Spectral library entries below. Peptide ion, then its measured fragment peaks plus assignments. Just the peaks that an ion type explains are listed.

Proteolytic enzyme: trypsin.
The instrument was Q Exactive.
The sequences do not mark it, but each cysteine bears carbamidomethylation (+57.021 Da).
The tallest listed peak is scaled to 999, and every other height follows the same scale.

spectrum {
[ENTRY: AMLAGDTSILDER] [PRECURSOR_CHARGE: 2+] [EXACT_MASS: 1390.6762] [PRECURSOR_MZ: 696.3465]
[157.132,101] [int LA-CO]
[175.089,440] [a2]
[175.119,101] [y1]
[185.128,134] [int LA]
[203.084,999] [b2]
[304.159,818] [y2]
[316.168,300] [b3]
[833.425,224] [y7]
[1005.482,538] [y9]
[1076.516,626] [y10]
}
Confidence: secure, 99%

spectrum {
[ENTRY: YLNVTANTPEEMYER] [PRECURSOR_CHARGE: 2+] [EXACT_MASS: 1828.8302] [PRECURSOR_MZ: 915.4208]
[175.117,250] [y1]
[249.158,405] [a2]
[277.154,935] [b2]
[391.195,487] [b3]
[953.398,366] [y7]
[1168.477,437] [y9]
[1239.522,419] [y10]
[1340.573,999] [y11]
}
Confidence: secure, 99%

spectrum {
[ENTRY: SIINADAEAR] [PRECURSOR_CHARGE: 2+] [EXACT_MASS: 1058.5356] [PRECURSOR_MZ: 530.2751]
[173.128,999] [a2]
[175.118,81] [y1]
[201.122,343] [b2]
[228.134,45] [int IN]
[229.128,65] [y2-NH3]
[246.156,254] [y2]
[446.233,350] [y4]
[561.262,231] [y5]
[632.291,349] [y6]
[729.319,77] [y7-NH3]
[746.340,783] [y7]
[842.403,71] [y8-NH3]
[859.419,489] [y8]
}
Confidence: secure, 99%